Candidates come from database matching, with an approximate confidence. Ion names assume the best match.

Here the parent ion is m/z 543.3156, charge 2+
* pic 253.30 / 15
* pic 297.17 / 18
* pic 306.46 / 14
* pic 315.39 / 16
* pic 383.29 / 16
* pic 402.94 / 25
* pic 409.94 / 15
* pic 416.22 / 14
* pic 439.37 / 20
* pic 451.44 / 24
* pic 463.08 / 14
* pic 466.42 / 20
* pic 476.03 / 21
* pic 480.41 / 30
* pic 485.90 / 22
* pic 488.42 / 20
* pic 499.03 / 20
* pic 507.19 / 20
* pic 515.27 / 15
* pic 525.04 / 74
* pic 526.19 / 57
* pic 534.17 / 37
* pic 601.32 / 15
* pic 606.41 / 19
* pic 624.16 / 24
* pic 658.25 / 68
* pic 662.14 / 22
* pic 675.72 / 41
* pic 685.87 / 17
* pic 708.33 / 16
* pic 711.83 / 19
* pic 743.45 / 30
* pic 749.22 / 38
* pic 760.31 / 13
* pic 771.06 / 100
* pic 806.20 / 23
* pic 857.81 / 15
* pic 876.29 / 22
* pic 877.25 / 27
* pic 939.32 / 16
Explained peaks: y4 = 488.42, y5 +I = 601.32, y6 +G = 658.25, y7 +I = 771.06, b9 = 939.32, b4-H2O = 409.94, parent-H2O 2+ = 534.17
Top hit: ADQIGIDLLK (99%)
Modified residues: none
Mass error: +3.5 ppm
Share of listed intensity explained: 26%
Protein match: Formate acetyltransferase (C8U37_10827, A0A2T5IKY9)
Location: 561-570
Organism: Trichococcus patagoniensis
Order taken from the database: A1-Q3, D7-L9

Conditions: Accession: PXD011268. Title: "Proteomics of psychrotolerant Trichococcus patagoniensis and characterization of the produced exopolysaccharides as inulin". Taxon: Trichococcus patagoniensis. Experimental condition: strain: DSM 18806T; material: cells; treatment: growth at 0 °C; extract: French press lysate, in-gel tryptic digest; fraction: gel slice c. Cleaved with trypsin. For these measurements the instrument was LTQ Orbitrap and fragmentation was done by CID. Fragment m/z values are accurate only to about 0.5.